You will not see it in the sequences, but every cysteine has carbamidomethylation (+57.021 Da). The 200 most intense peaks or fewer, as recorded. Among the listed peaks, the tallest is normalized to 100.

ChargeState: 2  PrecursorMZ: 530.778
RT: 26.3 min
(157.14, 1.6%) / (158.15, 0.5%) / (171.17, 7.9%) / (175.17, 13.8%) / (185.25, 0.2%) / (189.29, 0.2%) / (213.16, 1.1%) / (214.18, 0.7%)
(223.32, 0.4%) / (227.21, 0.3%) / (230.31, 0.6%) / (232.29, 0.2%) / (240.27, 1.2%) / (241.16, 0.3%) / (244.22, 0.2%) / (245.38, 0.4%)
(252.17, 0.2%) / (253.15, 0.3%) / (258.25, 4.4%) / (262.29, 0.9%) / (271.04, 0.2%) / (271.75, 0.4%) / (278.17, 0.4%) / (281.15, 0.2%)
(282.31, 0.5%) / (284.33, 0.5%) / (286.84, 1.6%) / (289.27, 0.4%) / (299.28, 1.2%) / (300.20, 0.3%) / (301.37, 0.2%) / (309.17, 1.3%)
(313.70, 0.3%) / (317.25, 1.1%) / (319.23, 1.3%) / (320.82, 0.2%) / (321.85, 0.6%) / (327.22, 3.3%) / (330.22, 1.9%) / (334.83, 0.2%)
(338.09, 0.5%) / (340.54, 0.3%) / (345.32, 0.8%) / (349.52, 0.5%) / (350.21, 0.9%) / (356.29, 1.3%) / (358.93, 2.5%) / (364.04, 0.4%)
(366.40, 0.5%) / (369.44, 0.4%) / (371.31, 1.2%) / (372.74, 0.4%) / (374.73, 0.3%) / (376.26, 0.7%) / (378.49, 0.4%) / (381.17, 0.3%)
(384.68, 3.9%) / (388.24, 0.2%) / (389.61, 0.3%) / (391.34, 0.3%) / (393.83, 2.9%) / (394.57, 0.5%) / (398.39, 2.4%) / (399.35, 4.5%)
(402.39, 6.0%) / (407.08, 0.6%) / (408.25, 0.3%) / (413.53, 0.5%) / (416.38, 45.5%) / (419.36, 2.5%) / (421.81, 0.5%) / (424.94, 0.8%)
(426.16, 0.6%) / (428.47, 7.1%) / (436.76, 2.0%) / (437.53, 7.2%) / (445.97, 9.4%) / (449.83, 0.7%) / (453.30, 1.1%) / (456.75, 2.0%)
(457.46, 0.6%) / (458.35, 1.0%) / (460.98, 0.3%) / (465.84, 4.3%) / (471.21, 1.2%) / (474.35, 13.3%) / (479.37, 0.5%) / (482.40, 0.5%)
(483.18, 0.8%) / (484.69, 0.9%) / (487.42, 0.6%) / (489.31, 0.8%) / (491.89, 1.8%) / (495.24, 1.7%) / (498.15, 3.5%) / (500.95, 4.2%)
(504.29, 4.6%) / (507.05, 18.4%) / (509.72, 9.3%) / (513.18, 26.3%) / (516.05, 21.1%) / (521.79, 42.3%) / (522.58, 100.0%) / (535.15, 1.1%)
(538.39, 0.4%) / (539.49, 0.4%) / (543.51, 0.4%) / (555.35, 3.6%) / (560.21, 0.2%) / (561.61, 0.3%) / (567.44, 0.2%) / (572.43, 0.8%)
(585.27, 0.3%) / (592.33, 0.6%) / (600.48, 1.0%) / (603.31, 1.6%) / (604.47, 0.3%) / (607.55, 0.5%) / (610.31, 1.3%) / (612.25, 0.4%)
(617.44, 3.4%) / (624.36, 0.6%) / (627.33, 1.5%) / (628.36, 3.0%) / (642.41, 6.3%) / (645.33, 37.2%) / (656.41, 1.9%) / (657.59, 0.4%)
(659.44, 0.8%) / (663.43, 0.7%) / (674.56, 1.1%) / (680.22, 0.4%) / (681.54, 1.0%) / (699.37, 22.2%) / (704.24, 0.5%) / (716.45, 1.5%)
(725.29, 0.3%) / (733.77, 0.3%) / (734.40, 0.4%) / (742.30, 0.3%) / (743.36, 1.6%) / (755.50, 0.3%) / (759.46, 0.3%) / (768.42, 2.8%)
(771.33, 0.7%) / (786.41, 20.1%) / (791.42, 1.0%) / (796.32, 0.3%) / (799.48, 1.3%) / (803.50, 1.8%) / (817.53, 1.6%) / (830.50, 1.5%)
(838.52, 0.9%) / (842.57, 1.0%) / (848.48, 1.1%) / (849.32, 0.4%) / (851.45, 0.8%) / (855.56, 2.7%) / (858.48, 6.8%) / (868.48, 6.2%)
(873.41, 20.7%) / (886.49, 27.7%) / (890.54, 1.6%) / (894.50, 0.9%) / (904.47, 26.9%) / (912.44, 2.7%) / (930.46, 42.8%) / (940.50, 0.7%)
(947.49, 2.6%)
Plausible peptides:
#1 LGSSGSRPGSR | 99%
Monoisotopic mass: 1059.5421 Da; Explained intensity: 49%; Bonds covered: 6 of 10; From protein: Myelin basic protein (MBP, A0ABM5GB13); Position in protein: 350-360; Organism: Pogona vitticeps
Assigned peaks: 171.17 -> b2+, 175.17 -> y1+, 258.25 -> b3+, 327.22 -> b4-H2O+, 358.93 -> y7++, 416.38 -> y4+, 445.97 -> y9++, 474.35 -> y10++, 521.79 -> precursor-H2O++, 555.35 -> y5-NH3+, 617.44 -> a7+, 628.36 -> b7-NH3+, 642.41 -> y6-NH3+, 645.33 -> b7+, 699.37 -> y7-NH3+, 786.41 -> y8-NH3+, 858.48 -> a10+, 868.48 -> b10-H2O+, 873.41 -> y9-NH3+, 886.49 -> b10+, 930.46 -> y10-NH3+, 947.49 -> y10+

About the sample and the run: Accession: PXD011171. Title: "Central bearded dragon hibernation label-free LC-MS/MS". The sample is from Pogona vitticeps. The digestion used trypsin. Acquisition was done on Orbitrap Fusion Lumos. Expect fragment mass errors of up to 0.5 m/z.